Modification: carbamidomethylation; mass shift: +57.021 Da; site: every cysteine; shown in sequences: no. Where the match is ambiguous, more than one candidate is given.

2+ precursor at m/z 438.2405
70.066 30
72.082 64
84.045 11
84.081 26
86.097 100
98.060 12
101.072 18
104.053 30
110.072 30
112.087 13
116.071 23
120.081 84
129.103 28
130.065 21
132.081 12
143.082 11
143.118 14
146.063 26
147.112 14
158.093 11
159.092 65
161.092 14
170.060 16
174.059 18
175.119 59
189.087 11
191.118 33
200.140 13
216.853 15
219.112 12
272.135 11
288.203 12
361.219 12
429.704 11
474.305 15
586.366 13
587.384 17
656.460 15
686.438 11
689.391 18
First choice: WSQLVSR
Reliability: confident, 99%
Mods: none; Formula: C39H62N12O11; Error: +0.4 ppm; Bonds covered: 4 of 6; Protein: Dystrophins A:C:F:G:H (EmuJ_000067800, A0A087VXD5); Residues: 2842-2848; Taxon: Echinococcus multilocularis; Observed mass: 874.466 Da; Residues the ladder does not order: S2-Q3, V5-S6
Ions assigned:
mz,ion
86.097,immonium L/I
159.092,immonium W
72.082,immonium V
175.119,y1
101.072,immonium Q
689.391,y6
474.305,y4
112.087,immonium R-NH3
361.219,y3
158.093,y1-NH3
84.045,immonium Q-NH3

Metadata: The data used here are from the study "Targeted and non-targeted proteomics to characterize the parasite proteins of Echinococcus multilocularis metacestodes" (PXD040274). Source organism: Echinococcus multilocularis. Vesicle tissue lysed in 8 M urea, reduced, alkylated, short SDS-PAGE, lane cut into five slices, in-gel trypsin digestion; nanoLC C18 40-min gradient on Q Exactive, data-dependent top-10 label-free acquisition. Sample details: material: metacestode vesicle tissue; method: nanoLC C18, Q Exactive, data-dependent label-free. Protein digestion was performed with trypsin. The experiment used HCD for fragmentation.